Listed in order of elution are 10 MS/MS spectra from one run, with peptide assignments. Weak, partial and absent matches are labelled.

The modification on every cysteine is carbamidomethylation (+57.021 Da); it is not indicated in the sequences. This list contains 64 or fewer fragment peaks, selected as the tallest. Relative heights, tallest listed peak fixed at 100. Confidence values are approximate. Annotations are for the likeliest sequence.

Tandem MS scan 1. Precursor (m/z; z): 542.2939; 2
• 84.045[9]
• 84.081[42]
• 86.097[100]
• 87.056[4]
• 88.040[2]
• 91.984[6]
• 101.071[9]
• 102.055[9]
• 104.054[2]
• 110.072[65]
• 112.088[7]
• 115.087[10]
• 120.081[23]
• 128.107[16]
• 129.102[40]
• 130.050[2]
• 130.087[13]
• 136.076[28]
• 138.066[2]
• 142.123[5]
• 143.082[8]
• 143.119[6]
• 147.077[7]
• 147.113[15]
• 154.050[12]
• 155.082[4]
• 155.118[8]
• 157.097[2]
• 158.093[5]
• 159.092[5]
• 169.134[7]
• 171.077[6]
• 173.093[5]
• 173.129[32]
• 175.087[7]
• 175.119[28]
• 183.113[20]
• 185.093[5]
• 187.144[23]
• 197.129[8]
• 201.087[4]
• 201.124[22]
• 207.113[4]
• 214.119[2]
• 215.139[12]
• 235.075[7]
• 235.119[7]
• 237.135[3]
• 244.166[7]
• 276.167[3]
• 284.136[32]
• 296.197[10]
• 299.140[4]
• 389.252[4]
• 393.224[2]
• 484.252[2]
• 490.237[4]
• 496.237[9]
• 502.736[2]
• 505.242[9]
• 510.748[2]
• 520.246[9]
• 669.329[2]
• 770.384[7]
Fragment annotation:
  86.097 Imm-L/I
  110.072 Imm-H
  284.136 y2
  173.129 a2
  201.124 b2
  183.113 b2-H2O
  296.197 b3-H2O
  101.071 Imm-Q
  84.045 Imm-Q-NH3
  770.384 y7
  147.077 y1
  669.329 y6
  130.050 y1-NH3
  484.252 y4
Best match: VTLTGQTVHQ (prob. 0.85)
Bonds covered: 6 of 9

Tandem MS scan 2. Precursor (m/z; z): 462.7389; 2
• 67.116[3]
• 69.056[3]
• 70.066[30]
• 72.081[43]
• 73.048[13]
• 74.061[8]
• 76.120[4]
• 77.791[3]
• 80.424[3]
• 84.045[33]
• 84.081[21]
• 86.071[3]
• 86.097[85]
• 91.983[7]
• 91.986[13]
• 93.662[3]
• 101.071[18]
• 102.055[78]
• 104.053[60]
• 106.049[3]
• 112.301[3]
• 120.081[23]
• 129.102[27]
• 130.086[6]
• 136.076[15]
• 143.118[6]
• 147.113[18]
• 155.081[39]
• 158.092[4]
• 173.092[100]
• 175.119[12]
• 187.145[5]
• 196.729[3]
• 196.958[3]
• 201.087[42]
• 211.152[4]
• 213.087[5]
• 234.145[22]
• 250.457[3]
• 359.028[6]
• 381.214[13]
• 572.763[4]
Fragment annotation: -
Best match: none found

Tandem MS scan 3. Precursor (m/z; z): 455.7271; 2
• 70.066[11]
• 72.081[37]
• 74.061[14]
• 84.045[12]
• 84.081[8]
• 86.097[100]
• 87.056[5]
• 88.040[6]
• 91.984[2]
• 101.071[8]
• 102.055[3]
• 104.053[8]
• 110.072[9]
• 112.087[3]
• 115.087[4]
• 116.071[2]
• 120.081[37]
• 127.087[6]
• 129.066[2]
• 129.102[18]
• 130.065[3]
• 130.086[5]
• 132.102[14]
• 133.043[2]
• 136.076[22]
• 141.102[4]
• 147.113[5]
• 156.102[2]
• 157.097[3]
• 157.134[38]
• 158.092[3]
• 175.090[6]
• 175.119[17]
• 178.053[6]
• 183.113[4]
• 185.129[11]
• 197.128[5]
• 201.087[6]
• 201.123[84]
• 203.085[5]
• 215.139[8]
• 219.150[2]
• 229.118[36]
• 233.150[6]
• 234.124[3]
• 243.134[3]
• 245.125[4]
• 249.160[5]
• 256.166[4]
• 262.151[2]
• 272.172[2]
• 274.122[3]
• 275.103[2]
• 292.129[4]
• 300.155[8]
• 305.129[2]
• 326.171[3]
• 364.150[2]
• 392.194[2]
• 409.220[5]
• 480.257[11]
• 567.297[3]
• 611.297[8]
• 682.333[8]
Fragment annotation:
  86.097 Imm-L/I
  201.123 a2
  157.134 LA-CO internal
  120.081 Imm-F
  229.118 b2
  175.119 y1
  185.129 LA internal
  480.257 y4
  682.333 y6
  611.297 y5
  104.053 Imm-M
  300.155 b3
  175.090 AM-CO internal
  88.040 a1
  203.085 AM internal
  409.220 y3
  245.125 y2-NH3
  274.122 AMA internal
  158.092 y1-NH3
  112.087 Imm-R-NH3
  392.194 y3-NH3
  262.151 y2
Best match: DLAMAFSR (prob. 0.90)
Bonds covered: 6 of 7; Species: Vibrio anguillarum

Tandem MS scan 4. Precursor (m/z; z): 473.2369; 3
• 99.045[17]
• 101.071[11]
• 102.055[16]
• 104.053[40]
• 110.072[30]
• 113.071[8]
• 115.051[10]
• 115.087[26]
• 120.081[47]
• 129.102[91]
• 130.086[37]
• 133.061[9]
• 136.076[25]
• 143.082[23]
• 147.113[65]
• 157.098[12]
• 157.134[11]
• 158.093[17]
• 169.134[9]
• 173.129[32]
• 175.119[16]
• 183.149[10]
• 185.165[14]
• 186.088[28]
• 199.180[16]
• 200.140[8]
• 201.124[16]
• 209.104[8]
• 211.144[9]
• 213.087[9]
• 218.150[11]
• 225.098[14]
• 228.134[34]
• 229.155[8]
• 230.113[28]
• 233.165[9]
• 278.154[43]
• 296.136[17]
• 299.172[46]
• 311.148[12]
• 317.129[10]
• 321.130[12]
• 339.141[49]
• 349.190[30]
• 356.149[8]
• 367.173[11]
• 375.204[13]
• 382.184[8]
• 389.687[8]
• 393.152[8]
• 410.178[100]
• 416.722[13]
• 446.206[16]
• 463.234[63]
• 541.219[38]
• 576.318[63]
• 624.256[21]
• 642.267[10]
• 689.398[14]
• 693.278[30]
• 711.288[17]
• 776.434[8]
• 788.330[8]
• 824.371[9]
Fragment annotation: -
Best match: unknown

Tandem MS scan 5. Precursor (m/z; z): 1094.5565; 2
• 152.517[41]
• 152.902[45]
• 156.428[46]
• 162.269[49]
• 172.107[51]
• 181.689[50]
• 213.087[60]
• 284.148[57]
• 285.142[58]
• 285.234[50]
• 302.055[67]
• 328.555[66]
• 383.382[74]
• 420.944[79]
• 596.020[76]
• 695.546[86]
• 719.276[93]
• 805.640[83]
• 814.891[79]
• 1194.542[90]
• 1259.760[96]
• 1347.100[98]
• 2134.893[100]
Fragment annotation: -
Best match: not identified

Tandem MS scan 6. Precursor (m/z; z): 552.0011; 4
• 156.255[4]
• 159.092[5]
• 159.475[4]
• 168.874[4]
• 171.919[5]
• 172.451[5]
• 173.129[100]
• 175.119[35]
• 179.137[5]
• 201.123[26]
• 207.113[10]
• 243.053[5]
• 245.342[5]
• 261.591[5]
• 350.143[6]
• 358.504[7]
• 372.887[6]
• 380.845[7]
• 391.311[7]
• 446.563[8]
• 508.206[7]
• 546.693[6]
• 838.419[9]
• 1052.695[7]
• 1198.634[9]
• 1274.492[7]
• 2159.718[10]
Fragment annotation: -
Best match: no confident match

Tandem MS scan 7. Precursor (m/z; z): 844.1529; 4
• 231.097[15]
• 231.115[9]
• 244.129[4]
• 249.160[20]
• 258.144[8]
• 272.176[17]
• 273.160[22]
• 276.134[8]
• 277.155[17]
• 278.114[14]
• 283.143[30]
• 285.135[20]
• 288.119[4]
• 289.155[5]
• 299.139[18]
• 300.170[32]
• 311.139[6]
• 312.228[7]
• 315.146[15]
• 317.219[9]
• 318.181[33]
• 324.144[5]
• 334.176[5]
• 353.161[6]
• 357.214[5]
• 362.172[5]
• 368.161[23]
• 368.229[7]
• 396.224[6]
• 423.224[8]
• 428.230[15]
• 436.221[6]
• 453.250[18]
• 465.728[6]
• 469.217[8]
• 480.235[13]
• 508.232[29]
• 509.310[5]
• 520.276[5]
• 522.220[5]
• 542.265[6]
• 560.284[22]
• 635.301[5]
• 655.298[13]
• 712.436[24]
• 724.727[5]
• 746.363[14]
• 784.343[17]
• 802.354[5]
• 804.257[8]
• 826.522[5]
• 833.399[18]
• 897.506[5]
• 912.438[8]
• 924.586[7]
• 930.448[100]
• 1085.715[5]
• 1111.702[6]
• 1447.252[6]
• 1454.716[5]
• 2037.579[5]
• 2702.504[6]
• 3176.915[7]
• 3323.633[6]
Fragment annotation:
  930.448 y7
  318.181 b3
  300.170 b3-H2O
  508.232 PSWH internal
  368.161 GFY internal
  560.284 y4
  833.399 y6
  784.343 PSWHFE internal
  746.363 y5
  655.298 PSWHF internal
  258.144 y2-H2O
  912.438 y7-H2O
  423.224 y3
  465.728 y7^2+
  522.220 DKYD internal
  357.214 LDK internal
  520.276 LDKY internal
Best match: IGFYYNGDEFDLDKYDIYIVPSWHFEK (prob. 0.60)
Likely co-fragmented peptide: IWQFSVVLPNAIIGK/2 at m/z 843.00, with y3 317.219, b3 428.230, y7 712.436, y9 924.586

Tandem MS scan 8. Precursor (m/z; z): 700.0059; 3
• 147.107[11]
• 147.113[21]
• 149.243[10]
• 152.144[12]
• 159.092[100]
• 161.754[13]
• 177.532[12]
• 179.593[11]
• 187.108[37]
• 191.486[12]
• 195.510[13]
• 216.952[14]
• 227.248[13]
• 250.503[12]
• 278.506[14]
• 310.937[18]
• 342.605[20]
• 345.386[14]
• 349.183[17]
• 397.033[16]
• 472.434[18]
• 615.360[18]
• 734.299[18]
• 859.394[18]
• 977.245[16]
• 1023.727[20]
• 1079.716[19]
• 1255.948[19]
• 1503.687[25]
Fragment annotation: -
Best match: not identified

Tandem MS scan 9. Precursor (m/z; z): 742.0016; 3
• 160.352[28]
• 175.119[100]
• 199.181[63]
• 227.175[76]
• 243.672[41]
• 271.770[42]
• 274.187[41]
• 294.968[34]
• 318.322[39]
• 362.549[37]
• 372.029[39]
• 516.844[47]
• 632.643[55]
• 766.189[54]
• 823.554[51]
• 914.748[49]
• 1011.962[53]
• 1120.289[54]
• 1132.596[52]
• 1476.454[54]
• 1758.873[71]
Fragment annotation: -
Best match: no reliable match

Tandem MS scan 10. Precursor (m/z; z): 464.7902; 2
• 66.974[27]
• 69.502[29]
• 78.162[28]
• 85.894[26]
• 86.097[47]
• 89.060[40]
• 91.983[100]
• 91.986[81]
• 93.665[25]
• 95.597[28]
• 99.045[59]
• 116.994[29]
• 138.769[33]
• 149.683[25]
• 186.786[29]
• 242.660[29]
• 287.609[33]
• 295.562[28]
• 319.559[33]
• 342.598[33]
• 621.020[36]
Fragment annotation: -
Best match: no peptide assigned

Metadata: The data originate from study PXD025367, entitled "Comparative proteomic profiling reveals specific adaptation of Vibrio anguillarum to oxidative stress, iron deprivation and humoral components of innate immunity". The material is from Vibrio anguillarum. The study examines how the fish pathogen Vibrio anguillarum adapts its proteome to conditions mimicking vibriosis: growth phase, oxidative stress, iron limitation and exposure to salmon serum (complement). Cell pellets and secretomes were profiled by label-free proteomics. Proteolytic enzyme: trypsin. Run on Q Exactive, fragmented with HCD.